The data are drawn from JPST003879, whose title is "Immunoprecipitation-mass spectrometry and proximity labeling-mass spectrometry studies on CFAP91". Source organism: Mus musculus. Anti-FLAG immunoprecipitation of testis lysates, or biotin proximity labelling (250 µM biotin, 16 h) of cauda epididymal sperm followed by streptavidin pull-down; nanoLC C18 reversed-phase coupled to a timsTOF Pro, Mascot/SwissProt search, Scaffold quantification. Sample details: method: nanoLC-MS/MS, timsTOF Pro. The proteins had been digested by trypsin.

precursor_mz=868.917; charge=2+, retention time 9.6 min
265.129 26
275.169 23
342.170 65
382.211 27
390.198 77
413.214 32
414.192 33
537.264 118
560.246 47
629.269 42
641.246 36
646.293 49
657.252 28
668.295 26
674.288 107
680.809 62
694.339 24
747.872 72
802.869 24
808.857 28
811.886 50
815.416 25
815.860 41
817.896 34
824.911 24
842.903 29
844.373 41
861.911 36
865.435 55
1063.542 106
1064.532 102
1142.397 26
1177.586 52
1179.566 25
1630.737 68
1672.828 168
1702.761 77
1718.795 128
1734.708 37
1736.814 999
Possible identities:
#1 NQVAM(+15.99)NPTNTIFD(+57.02)AK 50%
#2 NQVAM(+15.99)NPTNTIFDAK(+57.02) 20%
Localization is not certain.
Observed mass: 1735.819 Da
Annotation, assuming the first: 390.198 is y(3)+; 413.214 is b(4)+; 537.264 is y(4)+; 560.246 is b(5)+; 646.293 is a(6)+; 674.288 is b(6)+; 747.872 is y(13)++; 811.886 is y(14)++; 865.435 is y(7)+; 1063.542 is y(9)+; 1177.586 is y(10)+; 1736.814 is p+